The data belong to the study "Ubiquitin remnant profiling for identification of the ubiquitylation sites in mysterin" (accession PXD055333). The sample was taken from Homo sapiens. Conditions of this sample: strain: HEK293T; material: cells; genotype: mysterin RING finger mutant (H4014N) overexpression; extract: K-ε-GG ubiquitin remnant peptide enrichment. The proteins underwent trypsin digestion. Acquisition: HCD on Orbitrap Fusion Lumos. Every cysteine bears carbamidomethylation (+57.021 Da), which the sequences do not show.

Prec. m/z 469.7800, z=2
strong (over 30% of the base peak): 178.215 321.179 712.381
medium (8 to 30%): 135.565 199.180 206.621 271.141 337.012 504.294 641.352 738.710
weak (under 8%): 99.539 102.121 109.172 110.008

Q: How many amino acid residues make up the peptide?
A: Number of residues: 7.

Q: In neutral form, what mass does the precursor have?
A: It is 937.545 Da, since (m/z − 1.00728) × 2 gives that value.

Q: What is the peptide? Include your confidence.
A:
  LLAHSK[GG]R, high

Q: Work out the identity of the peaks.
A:
mz,ion
321.179,y4 2+
712.381,y5
199.180,a2
641.352,y4
504.294,y3

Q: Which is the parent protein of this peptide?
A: Calpain-15 (CAPN15, O75808), residues 868 to 874.

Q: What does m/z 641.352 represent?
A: m/z 641.352 is labelled y4, which refers to the last 4 residues (HSKR), charge 1+.